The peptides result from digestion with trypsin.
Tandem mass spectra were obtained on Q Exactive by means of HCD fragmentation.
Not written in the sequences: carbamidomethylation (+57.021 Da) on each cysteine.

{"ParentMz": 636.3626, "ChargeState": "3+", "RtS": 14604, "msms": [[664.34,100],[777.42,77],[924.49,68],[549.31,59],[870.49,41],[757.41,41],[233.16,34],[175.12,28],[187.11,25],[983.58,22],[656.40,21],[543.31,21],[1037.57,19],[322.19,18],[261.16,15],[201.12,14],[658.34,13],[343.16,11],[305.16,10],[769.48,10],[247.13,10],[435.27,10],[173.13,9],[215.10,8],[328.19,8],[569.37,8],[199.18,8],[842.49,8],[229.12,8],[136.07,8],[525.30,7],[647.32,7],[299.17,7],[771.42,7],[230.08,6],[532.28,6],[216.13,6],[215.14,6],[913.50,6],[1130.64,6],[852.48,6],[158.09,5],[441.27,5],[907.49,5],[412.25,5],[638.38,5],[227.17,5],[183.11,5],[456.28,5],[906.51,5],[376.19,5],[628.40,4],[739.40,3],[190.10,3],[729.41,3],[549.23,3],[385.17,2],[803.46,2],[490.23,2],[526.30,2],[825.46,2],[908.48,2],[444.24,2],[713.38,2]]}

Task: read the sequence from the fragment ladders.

Neutral mass 1906.066 Da (precursor m/z 636.3626, 3+).

From a start of water plus a proton (19.018), the y ions read from the C-terminal end:
y1 175.12: +156.10 = R
y2 322.19: +147.07 = F
y3 435.27: +113.08 = L/I
y4 549.31: +114.04 = N
y5 664.34: +115.03 = D
y6 777.42: +113.08 = L/I
y7 924.49: +147.07 = F
y8 1037.57: +113.08 = L/I
Delta mass, final y ion to intact peptide (MH+): 869.50 = a gap, left open

The b ions, taken from the N-terminus, build up from a proton (1.007):
b2 215.10: +214.09 = a gap that could be D + V
b ion 543.31: +328.21 = a gap, left open
b ion 658.34: +115.03 = D
b ion 757.41: +99.07 = V
b ion 870.49: +113.08 = L/I
b ion 983.58: +113.09 = L/I
b ion 1130.64: +147.06 = F

From these steps alone: <214.09><328.21>DVLLFLDNLFR. Mass does not tell L from I, so L stands for either.

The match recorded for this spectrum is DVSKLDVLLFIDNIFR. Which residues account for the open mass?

DV weighs 214.095, for the gap of 214.09.
SKL weighs 328.211, for the gap of 328.21.
The peptide's calculated mass is 1906.056 Da.

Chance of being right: 0.99
Explained peaks:
ion	m/z
y5	664.34
y6	777.42
y7	924.49
y4	549.31
b8	870.49
b7	757.41
internal-LF-CO	233.16
y1	175.12
a2	187.11
b9	983.58
b5	543.31
y8	1037.57
y2	322.19
internal-LF	261.16
internal-LD-CO	201.12
b6	658.34
internal-IDN	343.16
y2-NH3	305.16
y3	435.27
b2	215.10
internal-LDV	328.19
internal-LL-CO	199.18
internal-LD	229.12
b5-H2O	525.30
y5-NH3	647.32
internal-DN	230.08
y4-NH3	532.28
internal-SK	216.13
b10	1130.64
b8-H2O	852.48
y1-NH3	158.09
internal-LDVL	441.27
internal-LL	227.17
internal-KLDV	456.28
internal-FID	376.19
a7	729.41
internal-FIDN	490.23
internal-SKLD	444.24